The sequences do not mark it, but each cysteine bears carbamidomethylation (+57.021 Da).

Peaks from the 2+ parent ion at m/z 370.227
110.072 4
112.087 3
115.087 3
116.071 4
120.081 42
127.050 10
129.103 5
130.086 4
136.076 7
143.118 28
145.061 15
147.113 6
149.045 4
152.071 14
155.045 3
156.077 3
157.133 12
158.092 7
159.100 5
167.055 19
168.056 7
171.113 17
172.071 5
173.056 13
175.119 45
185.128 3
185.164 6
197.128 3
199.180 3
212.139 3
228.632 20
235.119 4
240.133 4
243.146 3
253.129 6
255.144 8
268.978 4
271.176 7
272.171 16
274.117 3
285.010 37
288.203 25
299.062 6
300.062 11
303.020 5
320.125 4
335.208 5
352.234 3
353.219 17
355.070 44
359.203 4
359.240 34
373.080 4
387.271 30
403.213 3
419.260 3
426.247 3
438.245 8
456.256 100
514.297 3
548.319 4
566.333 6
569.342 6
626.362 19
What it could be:
- GLIPSPR	0.95
Modified residues: none
Formula: C33H58N10O9
Calculated mass: 738.4388 Da
Explained intensity: 34%
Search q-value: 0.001
Precursor neutral mass: 738.439 Da
Residues whose order the peaks leave open: G1-L2
Peak annotations: 456.256 = y4 | 175.119 = y1 | 143.118 = a2 | 228.632 = y4^2+ | 171.113 = b2 | 272.171 = y2 | 255.144 = y2-NH3 | 438.245 = y4-H2O | 158.092 = y1-NH3 | 569.342 = y5 | 359.203 = y3 | 112.087 = Imm-R-NH3

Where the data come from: The sample was prepared from Marchantia polymorpha. The digest was prepared with trypsin. Instrument used: Q Exactive Plus. Fragmentation used: HCD.